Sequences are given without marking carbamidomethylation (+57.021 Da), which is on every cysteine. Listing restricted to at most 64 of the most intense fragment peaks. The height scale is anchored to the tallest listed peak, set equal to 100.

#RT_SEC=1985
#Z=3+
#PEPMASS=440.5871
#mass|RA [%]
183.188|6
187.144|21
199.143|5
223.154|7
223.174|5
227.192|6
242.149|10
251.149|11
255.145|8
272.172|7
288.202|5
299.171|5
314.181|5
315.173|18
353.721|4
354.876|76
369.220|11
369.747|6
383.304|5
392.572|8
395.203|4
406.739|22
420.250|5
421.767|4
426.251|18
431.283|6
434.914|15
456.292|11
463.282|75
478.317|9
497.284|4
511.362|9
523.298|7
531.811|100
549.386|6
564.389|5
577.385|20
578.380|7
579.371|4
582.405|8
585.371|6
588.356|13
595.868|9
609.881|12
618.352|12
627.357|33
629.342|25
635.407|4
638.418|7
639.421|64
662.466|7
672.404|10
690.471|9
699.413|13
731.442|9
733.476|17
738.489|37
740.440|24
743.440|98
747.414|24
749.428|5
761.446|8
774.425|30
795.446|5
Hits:
* [Carbamyl]-TIHLSSIRPPR - almost certain
Formula: C57H98N20O16
Monoisotopic mass: 1318.7470 Da
Cleavages seen: 8 of 10
Protein: Staphylococcal nuclease domain-containing protein 1 (SND1, Q7KZF4)
Position in protein: 367-377
Measured neutral mass: 1318.739 Da
Order not shown by the fragments: P10-R11
Matched peaks: 272.172 (y2), 369.220 (y3), 638.418 (y5), 406.739 (y7++), 463.282 (y8++), 531.811 (y9++), 354.876 (y9+++), 588.356 (y10++), 392.572 (y10+++), 395.203 (b3), 795.446 (b7), 255.145 (y2-NH3), 523.298 (y9-NH3++), 434.914 (precursor-NH3+++)

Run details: The material is from Homo sapiens. Conditions of this sample: strain: BT-474; material: cultured breast cancer cells; extract: full proteome, hydrophilic strong anion exchange fractionation; fraction: 1. The digesting enzyme was trypsin. The experiment used HCD for fragmentation.